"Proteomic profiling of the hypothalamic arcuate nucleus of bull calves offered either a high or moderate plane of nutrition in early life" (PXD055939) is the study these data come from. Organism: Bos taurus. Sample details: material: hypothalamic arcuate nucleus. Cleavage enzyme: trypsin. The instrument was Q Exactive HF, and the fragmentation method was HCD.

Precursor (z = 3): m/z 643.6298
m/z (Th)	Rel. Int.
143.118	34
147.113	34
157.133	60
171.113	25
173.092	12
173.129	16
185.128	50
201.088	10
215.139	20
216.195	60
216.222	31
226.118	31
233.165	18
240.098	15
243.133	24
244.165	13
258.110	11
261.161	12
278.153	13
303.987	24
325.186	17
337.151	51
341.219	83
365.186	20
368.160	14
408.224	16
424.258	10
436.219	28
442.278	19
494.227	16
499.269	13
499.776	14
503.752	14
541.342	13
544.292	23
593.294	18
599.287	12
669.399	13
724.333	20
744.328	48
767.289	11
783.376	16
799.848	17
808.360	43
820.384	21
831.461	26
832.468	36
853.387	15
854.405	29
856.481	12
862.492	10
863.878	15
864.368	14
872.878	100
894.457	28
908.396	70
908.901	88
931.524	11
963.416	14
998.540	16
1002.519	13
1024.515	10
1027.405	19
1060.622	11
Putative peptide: LAEQAERYDEMVESMK - 99%
Monoisotopic mass: 1927.8656 Da
Precursor error: +1.0 ppm
Cleavages seen: 10 of 15
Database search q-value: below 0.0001
Source protein: 14-3-3 protein epsilon (YWHAE, P62261)
Residues: 13-28
Protein's organism: Bos taurus
Residues the ladder does not order: A5-E10
Ions assigned:
147.113 → y1
157.133 → a2
185.128 → b2
278.153 → y2
365.186 → y3
494.227 → y4
593.294 → y5
724.333 → y6
744.328 → y12 2+
799.848 → y13-NH3 2+
808.360 → y13 2+
863.878 → y14-H2O 2+
864.368 → y14-NH3 2+
872.878 → y14 2+
908.396 → y15 2+
908.901 → y15 2+ isotope